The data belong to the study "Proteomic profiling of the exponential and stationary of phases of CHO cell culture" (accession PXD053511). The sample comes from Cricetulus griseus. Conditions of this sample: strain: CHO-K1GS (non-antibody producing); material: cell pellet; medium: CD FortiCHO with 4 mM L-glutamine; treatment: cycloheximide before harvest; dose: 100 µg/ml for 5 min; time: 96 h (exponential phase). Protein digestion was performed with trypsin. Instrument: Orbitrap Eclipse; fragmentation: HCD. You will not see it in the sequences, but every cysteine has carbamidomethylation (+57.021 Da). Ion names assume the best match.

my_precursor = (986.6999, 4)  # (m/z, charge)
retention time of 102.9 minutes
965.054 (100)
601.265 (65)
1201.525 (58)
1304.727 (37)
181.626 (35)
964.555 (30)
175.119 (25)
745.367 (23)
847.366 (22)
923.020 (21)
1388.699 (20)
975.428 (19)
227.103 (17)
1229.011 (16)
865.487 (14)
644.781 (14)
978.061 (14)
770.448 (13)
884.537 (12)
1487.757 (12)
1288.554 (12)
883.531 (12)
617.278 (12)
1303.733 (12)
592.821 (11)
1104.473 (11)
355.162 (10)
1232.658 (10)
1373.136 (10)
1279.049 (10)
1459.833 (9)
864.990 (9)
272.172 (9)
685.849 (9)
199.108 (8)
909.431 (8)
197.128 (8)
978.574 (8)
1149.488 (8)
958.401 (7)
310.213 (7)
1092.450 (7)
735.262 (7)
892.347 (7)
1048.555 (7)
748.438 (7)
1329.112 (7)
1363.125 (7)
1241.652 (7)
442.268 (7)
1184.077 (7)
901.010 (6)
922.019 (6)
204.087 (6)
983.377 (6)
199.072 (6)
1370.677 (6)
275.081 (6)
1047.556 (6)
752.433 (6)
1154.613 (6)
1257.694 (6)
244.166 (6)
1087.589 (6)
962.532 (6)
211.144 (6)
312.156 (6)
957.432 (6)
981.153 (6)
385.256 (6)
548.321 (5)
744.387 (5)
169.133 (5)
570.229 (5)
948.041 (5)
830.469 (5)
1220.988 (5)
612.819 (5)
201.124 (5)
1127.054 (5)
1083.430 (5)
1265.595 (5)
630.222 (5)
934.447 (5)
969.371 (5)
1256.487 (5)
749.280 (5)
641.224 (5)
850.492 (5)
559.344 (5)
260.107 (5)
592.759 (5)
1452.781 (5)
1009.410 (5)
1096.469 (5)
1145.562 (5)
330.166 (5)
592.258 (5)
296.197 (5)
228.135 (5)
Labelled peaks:
169.133: a2
197.128: b2
310.213: b3
355.162: internal-PEQ
592.258: y9-H2O++
592.759: y9-H2O++ iso1
601.265: y9++
617.278: y4
644.781: y10++
752.433: b7-H2O
770.448: b7
847.366: y6
883.531: b8
884.537: b8 iso1
958.401: y7-NH3
975.428: y7
1092.450: y17++
1096.469: y27+++
1104.473: y8
1154.613: b11-H2O
1184.077: b21++
1201.525: y9
1229.011: y19++
1241.652: b12-H2O
1288.554: y10
1363.125: b24-H2O++
1370.677: b13-H2O
1388.699: b13
1487.757: b14
Interpretation: VPLPYSILSDSSEVCLFTKDDCESPEQTECFYK (confidence 90%)
Formula: C172H259N39O61S3 | Theoretical neutral mass: 3942.7526 Da | Cleavages seen: 15 of 32 | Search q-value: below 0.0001 | From protein: Ribosomal L1 domain-containing protein 1 (Rsl1d1, G3GWL7) | Taxon: Cricetulus griseus | Order not shown by the fragments: V1-P2, P4-S6, S9-E13, C15-L16, F17-D21, C22-E23, T28-E29, C30-K33
Probable co-eluting peptide: YIQGTGSDEVDDSMGVNDIDVSLYIPR, 3+, precursor 986.80. Ions: y1 175.119, y2 272.172, y3 385.256, y4 548.321, y6 748.438, y8 962.532